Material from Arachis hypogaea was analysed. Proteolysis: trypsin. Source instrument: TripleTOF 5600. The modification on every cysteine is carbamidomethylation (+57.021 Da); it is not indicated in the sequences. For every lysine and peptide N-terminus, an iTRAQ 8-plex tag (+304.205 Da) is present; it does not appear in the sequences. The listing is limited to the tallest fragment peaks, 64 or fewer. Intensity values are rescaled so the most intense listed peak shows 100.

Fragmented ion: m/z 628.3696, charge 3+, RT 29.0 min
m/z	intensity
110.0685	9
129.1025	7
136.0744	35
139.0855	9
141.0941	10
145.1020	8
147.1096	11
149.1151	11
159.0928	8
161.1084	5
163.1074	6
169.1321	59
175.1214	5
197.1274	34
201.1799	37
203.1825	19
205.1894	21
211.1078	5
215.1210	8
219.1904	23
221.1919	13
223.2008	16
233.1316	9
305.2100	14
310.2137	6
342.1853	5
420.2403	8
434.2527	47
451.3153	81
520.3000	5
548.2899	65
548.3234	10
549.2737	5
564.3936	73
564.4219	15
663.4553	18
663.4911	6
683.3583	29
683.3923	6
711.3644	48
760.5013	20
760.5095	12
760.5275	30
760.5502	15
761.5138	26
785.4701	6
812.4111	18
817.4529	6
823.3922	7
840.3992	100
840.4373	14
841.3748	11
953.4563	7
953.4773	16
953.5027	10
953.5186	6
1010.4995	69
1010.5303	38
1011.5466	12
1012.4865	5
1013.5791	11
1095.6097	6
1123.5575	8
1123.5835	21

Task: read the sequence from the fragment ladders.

Since the precursor at m/z 628.3696 has charge 3+, its neutral mass is 1882.087 Da.

y ions read from the C-terminal end; the starting point is water plus a proton (19.018):
y1 451.3153: +432.2975 = K(+304.21)
y2 564.3936: +113.0783 = L/I
y3 663.4553: +99.0617 = V
y4 760.5275: +97.0722 = P
From the last y ion up to MH+: 1122.57 = a gap, left open

Beginning at a proton (1.007), read the b ions from the N-terminus:
b1 434.2527: +433.2454 = E with the terminal +304.21
b2 548.2899: +114.0372 = N
b3 711.3644: +163.0745 = Y
b4 840.3992: +129.0348 = E
b5 953.4773: +113.0781 = L/I
b6 1010.4995: +57.0222 = G
b7 1123.5835: +113.0840 = L/I

Peptide matched to the spectrum: ENYELGLPVIK, computed mass 1882.103 Da. These steps cannot tell L from I.

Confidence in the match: very strong
Peak annotations: 136.0744 [Y immonium]; 169.1321 [internal PV-CO]; 197.1274 [internal PV]; 305.2100 [whole tag]; 434.2527 [b(1)+]; 451.3153 [y(1)+]; 520.3000 [a(2)+]; 548.2899 [b(2)+]; 564.3936 [y(2)+]; 663.4553 [y(3)+]; 683.3583 [a(3)+]; 711.3644 [b(3)+]; 760.5275 [y(4)+]; 840.3992 [b(4)+]; 953.4773 [b(5)+]; 1010.4995 [b(6)+]; 1123.5835 [b(7)+]